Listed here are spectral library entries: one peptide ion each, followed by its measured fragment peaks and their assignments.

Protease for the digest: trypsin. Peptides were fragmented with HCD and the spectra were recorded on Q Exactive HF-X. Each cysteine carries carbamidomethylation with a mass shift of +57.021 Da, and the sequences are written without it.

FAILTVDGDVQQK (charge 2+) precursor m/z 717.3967
120.0826 297 immonium F
129.1041 64 y1-H2O
136.0777 122
147.1149 92 y1
185.1675 60
191.1205 282 a2
199.1834 158 int. IL-CO
213.1627 82
215.1423 106 int. LT
219.1159 999 b2
227.1787 114 int. IL
233.1679 59
242.1533 65
244.1683 73
258.1476 77 y2-NH3
261.1629 86
275.1744 109 y2
287.1793 165
292.1331 59
310.2172 66
320.1644 58
332.2013 716 b3
360.2334 63
385.2233 113 y3-H2O
386.2077 136 y3-NH3
401.2246 73
403.2343 131 y3
415.2405 90
417.2911 68
433.2513 103
502.3055 205 y4
514.3109 64
620.3232 74
674.3561 324 y6
789.3839 519 y7
888.4534 416 y8
989.5027 792 y9
1102.5887 432 y10
1215.6777 80 y11
1239.6381 73
Reliability: 99%

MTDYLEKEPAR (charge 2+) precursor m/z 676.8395
104.0547 113 immonium M
129.1043 113
136.0777 676 immonium Y
160.0816 91
175.1216 261 y1
205.1036 97 a2
233.0987 78 b2
235.1475 999
240.1378 111
248.1642 134
263.1428 763
286.1543 91
304.1336 91
334.1808 223
343.2137 191 y3
348.1274 193 b3
403.2032 226
404.2560 88
421.2135 101
472.2611 109 y4
483.1963 86
503.2794 156 y8 2+
519.2908 85
560.7933 103 y9 2+
600.3558 173 y5
611.3173 149 y10 2+
659.3043 146
667.8344 80 parent-H2O 2+
729.3989 269 y6
744.3988 253
745.3965 414
831.4327 334
832.4308 613
842.4861 178 y7
931.5009 174
1017.5350 103
1018.5344 331
1088.5732 127
1089.5721 516
1120.5768 124 y9
Reliability: 99%

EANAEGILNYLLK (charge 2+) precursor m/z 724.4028
102.0568 167 a1
129.1041 66 y1-H2O
130.0886 93 y1-NH3
147.1148 222 y1
155.0837 148
158.0946 160 int. AN-CO
173.0945 244 a2
183.0790 284 b2-H2O
186.0899 263 int. AN
201.0898 316 b2
260.2003 198 y2
297.1235 982 b3-H2O
298.1076 96 b3-NH3
300.9306 102
315.1340 494 b3
323.1405 87
340.1663 108
341.1481 75
358.1763 69 a4
368.1611 390 b4-H2O
369.1471 96 b4-NH3
373.2853 168 y3
386.1721 188 b4
391.2029 166 int. LNY
452.1831 88
480.1779 89
497.2047 82 b5-H2O
504.2903 95 int. ILNY
536.3525 180 y4
537.2035 83
554.2281 77 b6-H2O
561.3151 72
650.3959 268 y5
763.4815 610 y6
876.5702 143 y7
933.5894 999 y8
1044.6243 88 y9-H2O
1062.6334 478 y9
1133.6752 240 y10
1247.7142 102 y11
Reliability: 99%